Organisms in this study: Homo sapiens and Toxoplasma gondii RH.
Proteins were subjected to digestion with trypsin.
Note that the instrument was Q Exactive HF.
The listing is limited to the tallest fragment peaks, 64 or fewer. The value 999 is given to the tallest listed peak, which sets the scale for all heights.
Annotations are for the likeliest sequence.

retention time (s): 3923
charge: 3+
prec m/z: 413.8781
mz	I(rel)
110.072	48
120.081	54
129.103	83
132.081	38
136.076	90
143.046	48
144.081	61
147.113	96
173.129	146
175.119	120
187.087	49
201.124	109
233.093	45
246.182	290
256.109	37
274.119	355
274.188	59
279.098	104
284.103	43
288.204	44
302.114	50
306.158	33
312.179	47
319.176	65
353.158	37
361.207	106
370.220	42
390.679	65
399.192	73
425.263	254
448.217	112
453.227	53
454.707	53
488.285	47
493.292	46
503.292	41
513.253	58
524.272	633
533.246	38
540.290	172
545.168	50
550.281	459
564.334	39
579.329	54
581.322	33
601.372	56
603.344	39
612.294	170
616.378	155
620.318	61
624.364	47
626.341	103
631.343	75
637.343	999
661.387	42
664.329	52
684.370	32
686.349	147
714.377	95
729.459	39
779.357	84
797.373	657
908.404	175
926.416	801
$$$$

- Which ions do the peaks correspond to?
  - imm. H, 110.072
- a2, 173.129
- y1, 175.119
- b2, 201.124
- y2, 312.179
- y5(2+), 319.176
- y6-17(2+), 390.679
- y6(2+), 399.192
- y3, 425.263
- y7-18(2+), 454.707
- y4, 540.290
- y5-17, 620.318
- y5, 637.343
- y6-18, 779.357
- y6, 797.373
- y7-18, 908.404
- y7, 926.416

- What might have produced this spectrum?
  LSLEC(+57.02)PDLHR
ID confidence: near certain

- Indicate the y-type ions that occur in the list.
  y1, y2, y3, y4, y5, y6 and y7.

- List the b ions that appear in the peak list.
  b2.